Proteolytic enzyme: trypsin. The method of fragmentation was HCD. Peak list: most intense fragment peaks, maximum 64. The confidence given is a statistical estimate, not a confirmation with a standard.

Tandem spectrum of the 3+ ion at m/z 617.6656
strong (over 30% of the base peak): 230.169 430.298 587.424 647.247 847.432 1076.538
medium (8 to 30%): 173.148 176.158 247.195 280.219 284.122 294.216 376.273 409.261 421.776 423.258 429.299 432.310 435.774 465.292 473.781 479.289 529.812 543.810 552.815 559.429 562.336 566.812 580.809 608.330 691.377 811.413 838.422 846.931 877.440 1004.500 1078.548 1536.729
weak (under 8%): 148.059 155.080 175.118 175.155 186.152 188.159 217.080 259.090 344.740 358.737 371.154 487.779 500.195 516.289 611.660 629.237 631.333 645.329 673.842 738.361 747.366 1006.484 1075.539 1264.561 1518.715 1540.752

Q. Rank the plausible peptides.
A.
- (tmt)-K(tmt)EEEGEEGEK(tmt), 99%

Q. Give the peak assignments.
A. 230.169: intact tag, 294.216: b1^2, 358.737: b2^2, 376.273: y1, 423.258: b3^2, 487.779: b4^2, 516.289: b5^2, 559.429: a1, 562.336: y3, 580.809: b6^2, 587.424: b1, 611.660: prec-H2O^3, 645.329: b7^2, 673.842: b8^2, 691.377: y4, 738.361: b9^2, 877.440: y6, 1006.484: y7, 1264.561: y9

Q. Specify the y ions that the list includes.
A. y1, y3, y4, y6, y7 and y9.

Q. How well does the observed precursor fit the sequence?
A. Compared with the calculated m/z (617.6699), the error amounts to -6.9 ppm.

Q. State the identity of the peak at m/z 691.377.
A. The ion observed at m/z 691.377 is y4. It represents the last 4 residues (EGEK), charge 1+.

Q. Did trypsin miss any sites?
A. Number missed: 1, directly after K1.